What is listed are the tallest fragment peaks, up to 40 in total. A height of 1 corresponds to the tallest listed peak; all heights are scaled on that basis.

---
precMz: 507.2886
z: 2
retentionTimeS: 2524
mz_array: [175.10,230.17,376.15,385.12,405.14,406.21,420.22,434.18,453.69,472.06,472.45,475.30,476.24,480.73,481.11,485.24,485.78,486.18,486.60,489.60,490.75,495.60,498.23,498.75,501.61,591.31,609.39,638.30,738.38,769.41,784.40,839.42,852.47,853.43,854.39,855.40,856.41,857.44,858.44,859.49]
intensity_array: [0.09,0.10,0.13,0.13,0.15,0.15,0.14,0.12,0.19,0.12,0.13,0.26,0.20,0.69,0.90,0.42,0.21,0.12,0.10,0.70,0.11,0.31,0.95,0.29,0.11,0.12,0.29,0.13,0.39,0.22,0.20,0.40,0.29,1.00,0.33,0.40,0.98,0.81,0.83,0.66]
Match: [TMTpro]-AASGFTR
Confidence: 99%
Molecular formula: C38[13C]7H73N11[15N]2O13 | Monoisotopic mass: 1012.5626 Da | Matched intensity: 18% | Bonds covered: 4 of 6 | Source protein: N-acetyltransferase domain-containing protein (KY5_5240c, A0A291QFC5)
Ion assignments: 498.23 [precursor-H2O(2+)] | 839.42 [b6] | 738.38 [b5] | 406.21 [y3-NH3] | 405.14 [y3-H2O] | 376.15 [b1] | 638.30 [y6] | 591.31 [b4] | 175.10 [y1]

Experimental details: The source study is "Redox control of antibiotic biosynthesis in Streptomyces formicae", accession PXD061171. The sample is from Streptomyces formicae. Experimental condition: material: whole-cell biomass; medium: SFM agar; time: 5 days growth. Digestion enzyme: trypsin. The measurements used Orbitrap Eclipse as the mass spectrometer and CID for fragmentation. Expect fragment mass errors of up to 0.5 m/z.